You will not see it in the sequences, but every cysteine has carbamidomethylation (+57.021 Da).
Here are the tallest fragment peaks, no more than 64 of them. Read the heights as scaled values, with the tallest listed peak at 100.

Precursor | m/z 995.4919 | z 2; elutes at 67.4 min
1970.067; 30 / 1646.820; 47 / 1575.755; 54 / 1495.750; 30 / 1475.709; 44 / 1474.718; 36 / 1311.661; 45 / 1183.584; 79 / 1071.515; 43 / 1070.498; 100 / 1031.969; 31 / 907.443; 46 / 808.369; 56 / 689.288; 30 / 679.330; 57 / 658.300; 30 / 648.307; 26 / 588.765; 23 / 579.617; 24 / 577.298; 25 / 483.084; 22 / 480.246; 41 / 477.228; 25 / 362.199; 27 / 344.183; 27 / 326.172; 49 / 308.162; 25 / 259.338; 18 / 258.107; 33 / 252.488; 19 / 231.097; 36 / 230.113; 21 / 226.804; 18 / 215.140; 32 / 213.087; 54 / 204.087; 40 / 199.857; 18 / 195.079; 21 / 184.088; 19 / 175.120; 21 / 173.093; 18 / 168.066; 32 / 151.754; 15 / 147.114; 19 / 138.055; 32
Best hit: ETIATYQLYVETTDASGK [0.99]
Calculated mass: 1988.9579 Da
Precursor mass error: +5.7 ppm
Share of listed intensity explained: 54%
Observed mass: 1988.969 Da
Order not fixed by the main ion series: E1-T2, A15-G17
Marked peaks:
1970.067; 30 unknown / 1646.820; 47 y15 / 1575.755; 54 y14 / 1495.750; 30 b13-H2O / 1475.709; 44 unknown / 1474.718; 36 y13 / 1311.661; 45 b11 / 1183.584; 79 y11 / 1071.515; 43 unknown / 1070.498; 100 y10 / 1031.969; 31 unknown / 907.443; 46 y9 / 808.369; 56 y8 / 689.288; 30 unknown / 679.330; 57 b6 / 658.300; 30 unknown / 648.307; 26 unknown / 588.765; 23 unknown / 579.617; 24 unknown / 577.298; 25 unknown / 483.084; 22 unknown / 480.246; 41 unknown / 477.228; 25 y5 / 362.199; 27 y4 / 344.183; 27 b3 / 326.172; 49 b3-H2O / 308.162; 25 unknown / 259.338; 18 unknown / 258.107; 33 unknown / 252.488; 19 unknown / 231.097; 36 b2 / 230.113; 21 unknown / 226.804; 18 unknown / 215.140; 32 internal TI / 213.087; 54 b2-H2O / 204.087; 40 unknown / 199.857; 18 unknown / 195.079; 21 unknown / 184.088; 19 unknown / 175.120; 21 unknown / 173.093; 18 internal AT / 168.066; 32 unknown / 151.754; 15 unknown / 147.114; 19 y1 / 138.055; 32 unknown

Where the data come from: The biological source of the sample is Mus musculus. The digestion used trypsin. How were the spectra acquired? On Q Exactive, using HCD.